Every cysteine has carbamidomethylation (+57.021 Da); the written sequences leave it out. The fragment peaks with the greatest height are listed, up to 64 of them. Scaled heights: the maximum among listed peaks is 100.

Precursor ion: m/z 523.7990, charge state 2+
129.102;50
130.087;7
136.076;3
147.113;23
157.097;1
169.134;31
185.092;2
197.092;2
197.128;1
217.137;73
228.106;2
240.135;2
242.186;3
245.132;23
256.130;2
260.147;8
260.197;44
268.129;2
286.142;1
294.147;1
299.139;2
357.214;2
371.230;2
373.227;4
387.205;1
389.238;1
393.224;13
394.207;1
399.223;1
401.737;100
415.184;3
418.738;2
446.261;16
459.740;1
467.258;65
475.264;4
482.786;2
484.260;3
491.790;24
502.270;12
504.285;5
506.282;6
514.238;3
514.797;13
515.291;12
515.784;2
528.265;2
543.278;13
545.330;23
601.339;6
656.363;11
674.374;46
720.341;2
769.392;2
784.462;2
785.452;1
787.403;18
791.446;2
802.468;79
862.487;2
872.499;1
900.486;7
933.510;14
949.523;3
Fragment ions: 147.11 is y1 +K; 260.20 is y2 +I; 389.24 is y3 +E; 446.26 is y4 +G; 545.33 is y5 +V; 674.37 is y6 +E; 802.47 is y7 +K; 401.74 is y7^2; 933.51 is y8 +M; 467.26 is y8^2; 245.13 is b2 +LM; 373.23 is b3 +K; 502.27 is b4 +E; 601.34 is b5 +V; 787.40 is b7 +GE; 394.21 is b7^2; 900.49 is b8 +I; 129.10 is y1-H2O; 130.09 is y1-NH3; 242.19 is y2-H2O; 371.23 is y3-H2O; 656.36 is y6-H2O; 784.46 is y7-H2O; 393.22 is y7-NH3^2; 484.26 is b4-H2O; 769.39 is b7-H2O; 217.14 is a2; 514.80 is prec-H2O^2; 515.29 is prec-NH3^2; 157.10 is internal-VG; 268.13 is internal-EVG-H2O; 286.14 is internal-EVG; 357.21 is internal-KEV; 399.22 is internal-VGEI; 415.18 is internal-EVGE
Candidate: LMKEVGEIK
Confidence: very high
Alternative assignments: n/a
Modified residues: none; Theoretical neutral mass: 1045.5842 Da; Intensity explained: 84%; Cleavages seen: 8 of 8; Precursor neutral mass: 1045.583 Da; Residues the ladder does not order: none

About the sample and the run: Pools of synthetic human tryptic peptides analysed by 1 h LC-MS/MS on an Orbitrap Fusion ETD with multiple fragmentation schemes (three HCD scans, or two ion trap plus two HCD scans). The sample: run type: standard. Acquired with HCD fragmentation. The peptides are synthetic standards.